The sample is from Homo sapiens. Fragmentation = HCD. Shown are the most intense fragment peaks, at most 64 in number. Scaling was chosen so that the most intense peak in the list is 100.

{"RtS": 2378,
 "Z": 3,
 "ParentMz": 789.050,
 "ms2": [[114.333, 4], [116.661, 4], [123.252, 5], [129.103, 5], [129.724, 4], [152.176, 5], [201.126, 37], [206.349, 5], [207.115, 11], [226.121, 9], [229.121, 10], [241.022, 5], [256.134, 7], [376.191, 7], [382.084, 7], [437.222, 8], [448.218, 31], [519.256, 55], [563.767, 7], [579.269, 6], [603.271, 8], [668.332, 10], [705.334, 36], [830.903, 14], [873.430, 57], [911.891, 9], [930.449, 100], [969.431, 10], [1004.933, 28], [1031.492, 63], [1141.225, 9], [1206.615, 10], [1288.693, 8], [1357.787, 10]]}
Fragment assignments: 201.126 (int(IS)) | 226.121 (b2-NH3) | 437.222 (y8²⁺) | 448.218 (y4) | 519.256 (y5) | 705.334 (y6) | 830.903 (b16²⁺) | 873.430 (y8) | 930.449 (y9) | 1031.492 (y10)
Putative IDs: {"NKKDDGISFSNQTGPAWAGSER": "probable"}
Elemental formula: C100H153N31O36
Calculated monoisotopic mass: 2364.1095 Da
Matched intensity: 68%
Bonds covered: 6 of 21
Order not shown by the fragments: N1-Q12, P15-A16, G19-R22